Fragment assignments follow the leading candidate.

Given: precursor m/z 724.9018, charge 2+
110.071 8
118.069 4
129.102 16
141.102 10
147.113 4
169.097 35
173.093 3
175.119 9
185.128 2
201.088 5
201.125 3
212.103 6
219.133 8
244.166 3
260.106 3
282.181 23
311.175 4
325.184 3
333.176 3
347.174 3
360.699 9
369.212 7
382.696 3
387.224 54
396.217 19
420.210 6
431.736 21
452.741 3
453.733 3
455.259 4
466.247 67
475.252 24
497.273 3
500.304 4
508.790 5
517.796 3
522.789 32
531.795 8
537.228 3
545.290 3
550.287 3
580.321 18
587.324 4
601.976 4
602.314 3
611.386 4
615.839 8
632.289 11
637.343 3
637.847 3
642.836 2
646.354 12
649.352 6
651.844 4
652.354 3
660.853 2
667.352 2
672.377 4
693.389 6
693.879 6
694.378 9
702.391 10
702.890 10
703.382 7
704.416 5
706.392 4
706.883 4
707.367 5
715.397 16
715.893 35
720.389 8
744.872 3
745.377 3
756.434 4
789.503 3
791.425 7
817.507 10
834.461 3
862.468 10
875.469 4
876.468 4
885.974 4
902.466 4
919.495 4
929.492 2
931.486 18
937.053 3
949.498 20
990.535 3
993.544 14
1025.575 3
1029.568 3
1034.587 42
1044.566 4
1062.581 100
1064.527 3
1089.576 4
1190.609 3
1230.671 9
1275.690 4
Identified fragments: 110.071: imm H, 141.102: internal PA-CO, 169.097: internal PA, 185.128: internal AL, 201.125: y2-H2O, 219.133: y2, 282.181: internal LPA, 333.176: b3-H2O, 360.699: b7^2, 369.212: y4-H2O, 387.224: y4, 396.217: b8^2, 431.736: b9^2, 466.247: b10-H2O^2, 475.252: b10^2, 500.304: y5, 522.789: b11-H2O^2, 531.795: b11^2, 550.287: b5, 580.321: b12^2, 615.839: b13^2, 637.847: y14-H2O^2, 649.352: b6, 672.377: b14^2, 715.893: parent-H2O^2, 720.389: b7, 791.425: b8, 862.468: b9, 931.486: b10-H2O, 949.498: b10, 1034.587: a11, 1044.566: b11-H2O, 1062.581: b11, 1230.671: b13
Potential peptides: {"RHGQAVAAASLPALS": 0.99}
Chemical formula: C62H105N21O19
Mass error: -0.4 ppm
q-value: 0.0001
Protein match: ROK family protein (Amuc_0590, B2UPF0)
Residues: 446-460
Taxon: Akkermansia muciniphila
Stretches of unproven order: R1-A5

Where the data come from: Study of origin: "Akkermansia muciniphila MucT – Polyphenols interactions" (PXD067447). Source organism: Akkermansia muciniphila ATCC BAA-835. The study examines how the gut bacterium Akkermansia muciniphila MucT adapts at the proteome level to dietary proanthocyanidins, with attention to iron acquisition and xenosiderophore uptake. Cultures were grown in basal medium with cranberry PACs, grape skin PACs, urolithin A or a vehicle control, in triplicate, and harvested after 12 and 21 hours. Experimental condition: strain: MucT (ATCC BAA-835); material: cells; medium: basal medium; treatment: vehicle control; time: 21 h. Cleavage enzyme: trypsin. Acquisition: HCD on Orbitrap Exploris 480.